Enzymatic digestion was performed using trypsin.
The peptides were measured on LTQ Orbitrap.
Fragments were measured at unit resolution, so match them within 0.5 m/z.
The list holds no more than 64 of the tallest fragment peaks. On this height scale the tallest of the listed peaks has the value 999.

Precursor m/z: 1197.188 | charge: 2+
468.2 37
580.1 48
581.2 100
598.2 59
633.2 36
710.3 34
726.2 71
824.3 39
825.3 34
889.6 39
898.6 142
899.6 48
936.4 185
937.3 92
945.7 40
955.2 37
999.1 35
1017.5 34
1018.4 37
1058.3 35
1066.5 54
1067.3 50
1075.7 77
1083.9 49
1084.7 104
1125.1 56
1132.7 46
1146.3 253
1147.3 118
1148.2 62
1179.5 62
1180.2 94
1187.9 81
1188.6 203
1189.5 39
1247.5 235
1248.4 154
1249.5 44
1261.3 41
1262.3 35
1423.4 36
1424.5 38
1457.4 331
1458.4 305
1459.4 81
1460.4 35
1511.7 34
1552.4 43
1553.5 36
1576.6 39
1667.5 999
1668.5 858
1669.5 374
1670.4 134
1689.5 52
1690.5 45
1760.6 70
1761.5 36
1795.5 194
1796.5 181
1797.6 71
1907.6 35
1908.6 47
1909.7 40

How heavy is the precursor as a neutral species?
Result 2392.361 Da; calc: (m/z − 1.00728) × 2.

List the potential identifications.
1) ILGNSIKPIPVDESILAFLEPK 99%

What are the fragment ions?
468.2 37 ?
580.1 48 b6-H2O
581.2 100 b6-NH3
598.2 59 b6
633.2 36 y5
710.3 34 ?
726.2 71 b7
824.3 39 ?
825.3 34 ?
889.6 39 ?
898.6 142 y16++
899.6 48 ?
936.4 185 b9
937.3 92 b9 isotope
945.7 40 ?
955.2 37 ?
999.1 35 ?
1017.5 34 y9
1018.4 37 ?
1058.3 35 ?
1066.5 54 ?
1067.3 50 ?
1075.7 77 ?
1083.9 49 y20++
1084.7 104 ?
1125.1 56 ?
1132.7 46 ?
1146.3 253 y10
1147.3 118 y10 isotope
1148.2 62 ?
1179.5 62 ?
1180.2 94 ?
1187.9 81 prec-H2O++
1188.6 203 ?
1189.5 39 ?
1247.5 235 b12
1248.4 154 b12 isotope
1249.5 44 ?
1261.3 41 y11
1262.3 35 y11 isotope
1423.4 36 ?
1424.5 38 ?
1457.4 331 y13
1458.4 305 y13 isotope
1459.4 81 ?
1460.4 35 ?
1511.7 34 ?
1552.4 43 ?
1553.5 36 ?
1576.6 39 b15
1667.5 999 y15
1668.5 858 y15 isotope
1669.5 374 ?
1670.4 134 ?
1689.5 52 ?
1690.5 45 ?
1760.6 70 b17
1761.5 36 b17 isotope
1795.5 194 ?
1796.5 181 ?
1797.6 71 ?
1907.6 35 ?
1908.6 47 ?
1909.7 40 ?

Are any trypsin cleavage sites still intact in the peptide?
Zero.

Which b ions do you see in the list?
b6, b7, b9, b12, b15 and b17.

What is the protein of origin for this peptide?
Extracellular solute-binding protein (GJQ57_21550, A0A7X2LDF1, Ralstonia pickettii), residues 332 to 353; number of other genes with the same peptide: 1.